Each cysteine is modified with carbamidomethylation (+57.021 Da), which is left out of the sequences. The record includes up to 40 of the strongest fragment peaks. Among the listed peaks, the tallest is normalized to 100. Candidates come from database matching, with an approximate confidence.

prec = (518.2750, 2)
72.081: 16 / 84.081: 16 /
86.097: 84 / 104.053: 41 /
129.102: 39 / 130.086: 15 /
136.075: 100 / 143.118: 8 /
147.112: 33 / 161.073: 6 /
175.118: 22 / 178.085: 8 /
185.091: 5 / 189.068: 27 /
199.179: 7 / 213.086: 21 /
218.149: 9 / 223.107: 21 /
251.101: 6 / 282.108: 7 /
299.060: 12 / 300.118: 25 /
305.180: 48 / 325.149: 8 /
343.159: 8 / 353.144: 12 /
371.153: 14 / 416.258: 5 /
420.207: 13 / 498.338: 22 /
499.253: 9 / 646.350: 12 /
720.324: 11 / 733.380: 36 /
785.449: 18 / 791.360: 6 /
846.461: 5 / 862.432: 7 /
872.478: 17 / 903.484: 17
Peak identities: {"136.08": "Y immonium", "86.10": "L/I immonium", "498.34": "y4", "175.12": "y1", "223.11": "a2", "785.45": "y7", "872.48": "y8", "251.10": "b2"}
Sequence: YSGTEPLLR
Certainty: 99%
Molecular formula: C46H74N12O15 | Theoretical neutral mass: 1034.5397 Da | Taxon: Nitrospira moscoviensis | Observed mass: 1034.535 Da | Stretches of unproven order: G3-E5, P6-L8

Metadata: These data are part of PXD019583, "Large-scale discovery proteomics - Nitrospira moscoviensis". Sample origin: Nitrospira moscoviensis. Conditions of this sample: run type: fraction series; strain: M-1; genome: NZ_CP011801.1; material: cells; medium: NOB mineral salts medium with nitrite; setting: membrane bioreactor, steady state; extract: soluble protein fraction, high pH reversed-phase fractionated; fraction: high pH fraction 3. The proteins underwent trypsin digestion. Run on Q Exactive.